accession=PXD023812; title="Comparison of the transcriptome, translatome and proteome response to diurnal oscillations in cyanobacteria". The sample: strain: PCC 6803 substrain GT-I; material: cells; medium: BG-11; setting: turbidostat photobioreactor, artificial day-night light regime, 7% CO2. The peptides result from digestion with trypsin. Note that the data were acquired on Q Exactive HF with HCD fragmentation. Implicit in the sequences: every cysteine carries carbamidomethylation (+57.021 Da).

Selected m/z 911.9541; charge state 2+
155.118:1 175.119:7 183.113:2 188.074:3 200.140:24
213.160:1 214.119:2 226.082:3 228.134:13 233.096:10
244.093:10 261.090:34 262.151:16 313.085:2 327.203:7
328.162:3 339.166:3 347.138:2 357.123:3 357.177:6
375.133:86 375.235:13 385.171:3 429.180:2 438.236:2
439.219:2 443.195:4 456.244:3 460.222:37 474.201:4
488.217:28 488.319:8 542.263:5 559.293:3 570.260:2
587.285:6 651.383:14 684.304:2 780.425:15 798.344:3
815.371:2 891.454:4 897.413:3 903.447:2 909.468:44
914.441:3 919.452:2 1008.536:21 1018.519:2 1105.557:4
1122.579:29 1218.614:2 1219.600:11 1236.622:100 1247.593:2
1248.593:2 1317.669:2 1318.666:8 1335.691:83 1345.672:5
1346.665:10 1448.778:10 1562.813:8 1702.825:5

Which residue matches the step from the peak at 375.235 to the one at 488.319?
Measured gap 113.084 versus residue mass 113.084: a match to leucine or isoleucine (L/I).

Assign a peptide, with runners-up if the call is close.
MENIVNNVEEYLLSR
Posterior probability: 99%

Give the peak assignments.
y1 175.119, NI-CO internal 200.140, IV internal 213.160, VN internal 214.119, EN-H2O internal 226.082, NI internal 228.134, a2 233.096, EN internal 244.093, b2 261.090, y2 262.151, NIV internal 327.203, VNN internal 328.162, ENI-H2O internal 339.166, a3 347.138, b3-H2O 357.123, ENI internal 357.177, b3 375.133, y3 375.235, ENIV internal 456.244, a4 460.222, b4 488.217, y4 488.319, a5 559.293, b5-NH3 570.260, b5 587.285, y5 651.383, b6-NH3 684.304, y6 780.425, b7-NH3 798.344, b7 815.371, y7-H2O 891.454, b8-NH3 897.413, prec-NH3^2 903.447, y7 909.468, b8 914.441, y8 1008.536, y9-NH3 1105.557, y9 1122.579, y10-H2O 1218.614, y10-NH3 1219.600, y10 1236.622, y11-H2O 1317.669, y11-NH3 1318.666, y11 1335.691, y12 1448.778, y13 1562.813

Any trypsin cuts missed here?
None.

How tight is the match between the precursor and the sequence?
By calculation the m/z is 911.9538, which means an error of +0.3 ppm.